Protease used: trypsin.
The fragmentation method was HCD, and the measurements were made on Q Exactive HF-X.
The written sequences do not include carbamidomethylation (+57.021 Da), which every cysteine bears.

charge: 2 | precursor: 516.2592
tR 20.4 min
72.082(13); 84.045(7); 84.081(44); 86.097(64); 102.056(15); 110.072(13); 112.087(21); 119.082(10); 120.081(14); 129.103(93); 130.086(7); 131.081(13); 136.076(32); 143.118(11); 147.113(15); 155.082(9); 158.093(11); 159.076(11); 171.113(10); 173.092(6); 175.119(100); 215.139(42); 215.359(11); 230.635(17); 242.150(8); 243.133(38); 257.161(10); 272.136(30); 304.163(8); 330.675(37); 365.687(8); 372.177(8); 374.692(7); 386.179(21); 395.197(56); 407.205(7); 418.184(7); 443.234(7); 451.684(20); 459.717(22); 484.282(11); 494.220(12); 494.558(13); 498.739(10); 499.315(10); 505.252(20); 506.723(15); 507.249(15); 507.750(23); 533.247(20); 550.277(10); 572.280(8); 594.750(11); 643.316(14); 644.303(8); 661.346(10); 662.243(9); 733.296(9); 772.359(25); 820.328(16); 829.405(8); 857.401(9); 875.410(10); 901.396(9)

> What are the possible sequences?
LEEAERER
Posterior probability: 99%
Also possible: none

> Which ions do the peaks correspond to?
y1 = 175.12, y2 = 304.16, y5²⁺ = 330.68, y6²⁺ = 395.20, y7²⁺ = 459.72, b2 = 243.13, b3 = 372.18, b7 = 857.40, y1-NH3 = 158.09, y3-NH3 = 443.23, y4-NH3 = 572.28, y5-NH3 = 643.32, y6-NH3 = 772.36, y7-NH3 = 901.40, a2 = 215.14, a7 = 829.41, precursor-NH3²⁺ = 507.75, E-H2O immonium = 84.05, L/I immonium = 86.10, E immonium = 102.06, R-NH3 immonium = 112.09

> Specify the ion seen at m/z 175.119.
What appears at m/z 175.119 is y1, namely the last residue (R), charge 1+.

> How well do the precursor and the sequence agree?
Calculated m/z: 516.2594; error: -0.5 ppm.